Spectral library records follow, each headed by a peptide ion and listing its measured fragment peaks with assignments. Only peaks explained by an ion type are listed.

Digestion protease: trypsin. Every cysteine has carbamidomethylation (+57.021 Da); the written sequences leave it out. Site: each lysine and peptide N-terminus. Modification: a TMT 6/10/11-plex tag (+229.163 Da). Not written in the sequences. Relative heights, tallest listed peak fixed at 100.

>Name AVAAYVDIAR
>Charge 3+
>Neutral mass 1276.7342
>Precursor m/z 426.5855
m/z,rel. int. %,ion
136.076,100.00,Imm-Y
158.092,11.52,y1-NH3
175.119,36.28,y1
201.123,15.52,int DI-CO
229.118,6.29,int DI
229.129,12.87,y2-NH3
230.170,15.65,intact tag
246.156,8.81,y2
273.213,8.37,a1
301.207,26.54,b1
359.239,43.82,y3
372.280,9.60,a2
378.166,4.05,int YVD
400.275,39.31,b2
443.316,5.24,a3
457.239,5.36,y4-NH3
471.312,71.04,b3
474.266,49.90,y4
514.357,7.54,a4
542.349,81.40,b4
573.334,25.46,y5
677.416,4.35,a5
705.413,18.07,b5
736.397,8.97,y6
END
Certainty: 99%

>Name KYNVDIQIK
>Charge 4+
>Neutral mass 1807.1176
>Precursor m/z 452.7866
m/z,rel. int. %,ion
136.075,2.27,Imm-Y
230.170,13.20,intact tag
294.217,3.83,b1^2
359.248,1.44,y1-NH3
375.748,8.22,b2^2
376.275,44.78,y1
432.770,35.99,b3^2
482.304,7.80,b4^2
489.359,27.08,y2
531.305,1.76,b5-NH3^2
539.817,100.00,b5^2
596.362,3.76,b6^2
600.390,13.15,y3-NH3
617.416,3.99,y3
660.388,1.69,b7^2
1078.622,1.33,b5
END
Certainty: 99%

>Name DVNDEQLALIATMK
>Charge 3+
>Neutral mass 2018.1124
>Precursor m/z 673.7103
m/z,rel. int. %,ion
157.133,8.30,int LA-CO
185.128,10.71,int LA
199.180,7.61,int LI-CO
227.175,4.77,int LI
230.170,42.20,intact tag
240.097,7.01,int EQ-H2O
242.149,3.92,int QL
245.076,11.52,int DE
258.108,5.70,int EQ
331.198,4.08,y4-H2O^2
345.196,12.89,b1
355.124,3.95,int DEQ-H2O
373.134,3.49,int DEQ
376.274,76.30,y1
444.264,16.52,b2
507.315,44.40,y2
558.309,26.69,b3
590.352,3.74,y3-H2O
608.362,66.41,y3
656.308,3.65,b4-NH3
661.386,14.67,y4-H2O
679.399,65.94,y4
774.382,4.04,a5
774.473,7.46,y5-H2O
792.483,24.80,y5
802.375,43.28,b5
902.439,7.36,a6
905.566,6.74,y6
912.417,5.12,b6-H2O
930.433,100.00,b6
1043.518,13.11,b7
1114.554,20.90,b8
1227.636,6.42,b9
END
Certainty: 99%

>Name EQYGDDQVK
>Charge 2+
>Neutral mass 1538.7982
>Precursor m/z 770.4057
m/z,rel. int. %,ion
136.075,3.50,Imm-Y
230.170,100.00,intact tag
244.092,7.82,int DQ
331.217,25.98,a1
359.212,49.57,b1
376.275,70.30,y1
459.276,12.00,a2
475.343,17.82,y2
487.270,42.68,b2
585.391,5.40,y3-H2O
586.374,13.86,y3-NH3
603.401,47.62,y3
622.339,15.18,a3
650.332,16.45,b3
707.355,8.90,b4
718.428,27.64,y4
761.398,6.79,precursor-H2O^2
761.894,9.73,precursor-NH3^2
822.381,40.12,b5
833.452,5.23,y5
890.475,17.55,y6
919.397,2.77,b6-H2O
937.408,49.85,b6
1037.468,4.50,a7
1053.536,10.69,y7
1065.468,22.29,b7
1136.539,5.71,a8
1163.580,2.88,y8-H2O
1164.542,15.78,b8
1181.596,5.20,y8
END
Certainty: 99%

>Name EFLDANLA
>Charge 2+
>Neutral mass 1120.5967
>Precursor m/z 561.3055
m/z,rel. int. %,ion
120.081,4.27,Imm-F
159.076,4.90,int DA-CO
186.087,5.18,int AN
187.071,3.12,int DA
200.139,4.62,int NL-CO
203.139,6.44,y2
228.133,1.24,int NL
229.118,2.09,int LD
230.170,14.78,intact tag
300.155,1.48,y3-NH3
301.113,1.10,int DAN
331.217,5.71,a1
359.212,23.71,b1
478.285,6.88,a2
488.268,1.04,b2-H2O
506.280,39.72,b2
591.368,6.14,a3
619.363,20.34,b3
716.379,1.14,b4-H2O
734.390,100.00,b4
777.432,3.10,a5
805.427,28.88,b5
891.475,8.86,a6
919.469,21.35,b6
END
Certainty: 98%

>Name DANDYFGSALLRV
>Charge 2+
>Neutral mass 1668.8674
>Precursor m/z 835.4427
m/z,rel. int. %,ion
120.081,47.40,Imm-F
136.075,17.80,Imm-Y
230.169,100.00,intact tag
257.160,11.33,y2-NH3
274.187,13.22,y2
345.196,41.48,b1
388.237,11.23,a2
416.232,9.35,b2
530.276,10.03,b3
645.301,58.87,b4
715.440,6.83,y7
776.898,11.70,b12^2
808.364,35.66,b5
826.431,5.27,precursor-H2O^2
826.924,9.42,precursor-NH3^2
827.427,11.81,precursor-NH3^2 13C
862.511,11.15,y8
955.433,5.34,b6
1025.575,31.25,y9
1081.470,8.54,b8-H2O
1170.515,13.35,b9
1325.676,17.49,y12
END
Certainty: 99%